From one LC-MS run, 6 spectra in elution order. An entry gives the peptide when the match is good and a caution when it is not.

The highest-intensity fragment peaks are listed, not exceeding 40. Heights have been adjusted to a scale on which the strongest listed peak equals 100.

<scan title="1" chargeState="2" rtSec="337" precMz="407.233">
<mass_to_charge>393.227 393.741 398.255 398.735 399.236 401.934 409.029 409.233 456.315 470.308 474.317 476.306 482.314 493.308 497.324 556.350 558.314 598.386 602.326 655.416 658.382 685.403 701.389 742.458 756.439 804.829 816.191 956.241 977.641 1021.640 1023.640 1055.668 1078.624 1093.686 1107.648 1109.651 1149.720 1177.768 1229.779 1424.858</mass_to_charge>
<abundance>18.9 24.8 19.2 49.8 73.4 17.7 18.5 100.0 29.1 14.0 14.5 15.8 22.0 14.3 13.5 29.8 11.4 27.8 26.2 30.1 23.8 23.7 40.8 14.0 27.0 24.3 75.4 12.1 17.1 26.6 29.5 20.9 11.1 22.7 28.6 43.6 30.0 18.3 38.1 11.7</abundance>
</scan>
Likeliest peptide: not identified

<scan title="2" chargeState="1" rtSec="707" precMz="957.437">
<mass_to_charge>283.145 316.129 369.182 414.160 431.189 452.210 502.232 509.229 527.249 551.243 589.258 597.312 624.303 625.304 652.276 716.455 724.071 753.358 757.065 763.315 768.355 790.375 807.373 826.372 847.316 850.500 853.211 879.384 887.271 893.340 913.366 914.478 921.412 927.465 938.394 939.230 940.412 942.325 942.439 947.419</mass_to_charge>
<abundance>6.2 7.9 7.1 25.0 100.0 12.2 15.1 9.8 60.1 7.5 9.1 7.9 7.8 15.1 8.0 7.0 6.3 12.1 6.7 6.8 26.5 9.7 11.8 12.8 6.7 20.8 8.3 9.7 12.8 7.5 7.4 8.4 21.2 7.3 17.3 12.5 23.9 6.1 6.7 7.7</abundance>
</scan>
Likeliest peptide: PEAASAPGSGN
Confidence in the match: 95%
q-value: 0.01
Organism: Homo sapiens
Ions assigned: 431.189 is y5; 502.232 is y6; 589.258 is y7; 369.182 is b4; 527.249 is b6; 624.303 is b7; 768.355 is b9; 316.129 is y4-H2O; 414.160 is y5-NH3; 509.229 is b6-H2O; 807.373 is b10-H2O; 940.412 is precursor-NH3

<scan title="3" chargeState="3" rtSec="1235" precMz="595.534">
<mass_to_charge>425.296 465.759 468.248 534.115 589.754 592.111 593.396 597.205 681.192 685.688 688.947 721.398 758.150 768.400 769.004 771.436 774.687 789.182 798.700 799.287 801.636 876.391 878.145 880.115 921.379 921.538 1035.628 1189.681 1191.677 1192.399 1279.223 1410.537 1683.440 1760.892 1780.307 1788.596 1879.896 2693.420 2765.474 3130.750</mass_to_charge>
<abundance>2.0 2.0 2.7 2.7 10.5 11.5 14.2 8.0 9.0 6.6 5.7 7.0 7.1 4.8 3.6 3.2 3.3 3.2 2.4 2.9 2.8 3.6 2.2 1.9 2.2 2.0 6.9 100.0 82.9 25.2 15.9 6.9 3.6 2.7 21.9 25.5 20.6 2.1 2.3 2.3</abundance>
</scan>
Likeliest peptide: no confident match

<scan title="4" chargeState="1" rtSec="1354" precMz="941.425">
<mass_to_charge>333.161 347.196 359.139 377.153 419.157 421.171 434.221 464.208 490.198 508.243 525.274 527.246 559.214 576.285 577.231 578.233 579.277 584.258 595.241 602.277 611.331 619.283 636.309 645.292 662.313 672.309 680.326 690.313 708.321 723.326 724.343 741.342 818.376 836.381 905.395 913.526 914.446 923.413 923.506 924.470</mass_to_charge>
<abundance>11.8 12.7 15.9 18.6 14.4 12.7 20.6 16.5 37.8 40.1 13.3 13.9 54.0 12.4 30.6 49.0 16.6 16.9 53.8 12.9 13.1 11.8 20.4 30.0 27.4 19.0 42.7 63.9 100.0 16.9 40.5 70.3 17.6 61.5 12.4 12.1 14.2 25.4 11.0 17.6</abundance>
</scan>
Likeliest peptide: AEYGSSLQS
Confidence in the match: 95%
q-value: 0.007
Organism: Homo sapiens
Ions assigned: 347.196 is y3; 434.221 is y4; 741.342 is y7; 421.171 is b4; 595.241 is b6; 708.321 is b7; 836.381 is b8; 723.326 is y7-H2O; 490.198 is b5-H2O; 577.231 is b6-H2O; 690.313 is b7-H2O; 818.376 is b8-H2O; 680.326 is a7; 923.413 is precursor-H2O

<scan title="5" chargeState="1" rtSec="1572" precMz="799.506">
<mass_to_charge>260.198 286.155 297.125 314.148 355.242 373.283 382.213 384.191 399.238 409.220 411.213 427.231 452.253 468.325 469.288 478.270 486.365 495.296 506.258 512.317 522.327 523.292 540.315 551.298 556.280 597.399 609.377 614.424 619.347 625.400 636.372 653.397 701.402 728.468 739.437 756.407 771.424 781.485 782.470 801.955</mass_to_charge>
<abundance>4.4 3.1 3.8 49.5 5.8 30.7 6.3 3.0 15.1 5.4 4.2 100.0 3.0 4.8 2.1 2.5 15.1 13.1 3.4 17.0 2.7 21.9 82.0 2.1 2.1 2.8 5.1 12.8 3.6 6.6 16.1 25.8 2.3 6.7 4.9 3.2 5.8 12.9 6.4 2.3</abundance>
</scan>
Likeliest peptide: NAQIILK
Confidence in the match: 80%
Runners-up: QGQLLIK - 10%
More than one sequence is compatible with the scan.
Ions assigned for the first candidate: 260.198 is y2; 373.283 is y3; 486.365 is y4; 614.424 is y5; 314.148 is b3; 427.231 is b4; 540.315 is b5; 653.397 is b6; 597.399 is y5-NH3; 409.220 is b4-H2O; 523.292 is b5-NH3; 636.372 is b6-NH3; 286.155 is a3; 399.238 is a4; 512.317 is a5; 625.400 is a6; 781.485 is precursor-H2O; 782.470 is precursor-NH3; 468.325 is internal-QIIL

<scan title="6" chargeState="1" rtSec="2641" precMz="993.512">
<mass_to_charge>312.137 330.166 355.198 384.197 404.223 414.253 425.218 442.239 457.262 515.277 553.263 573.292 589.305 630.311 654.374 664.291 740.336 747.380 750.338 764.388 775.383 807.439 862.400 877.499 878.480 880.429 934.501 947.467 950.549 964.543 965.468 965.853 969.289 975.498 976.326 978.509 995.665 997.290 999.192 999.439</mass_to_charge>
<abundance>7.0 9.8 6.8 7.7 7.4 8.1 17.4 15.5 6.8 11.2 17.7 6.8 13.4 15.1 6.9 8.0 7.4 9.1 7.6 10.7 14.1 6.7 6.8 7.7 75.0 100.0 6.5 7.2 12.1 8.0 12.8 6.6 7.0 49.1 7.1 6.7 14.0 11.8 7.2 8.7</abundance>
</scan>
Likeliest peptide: DGRIFGESI
Confidence in the match: 95%
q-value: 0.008
Organism: Homo sapiens
Ions assigned: 878.480 is y8; 442.239 is b4; 589.305 is b5; 775.383 is b7; 862.400 is b8; 330.166 is y3-H2O; 425.218 is b4-NH3; 747.380 is a7; 975.498 is precursor-H2O

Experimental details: The sample was taken from Homo sapiens. Recorded for this sample: material: pancreatic islets; clinical group: non-diabetic donor; treatment: none (untreated); extract: HLA class I-bound peptides (W6/32 immunoprecipitation). Digestion: none; peptides measured without protease treatment. Measured on timsTOF SCP.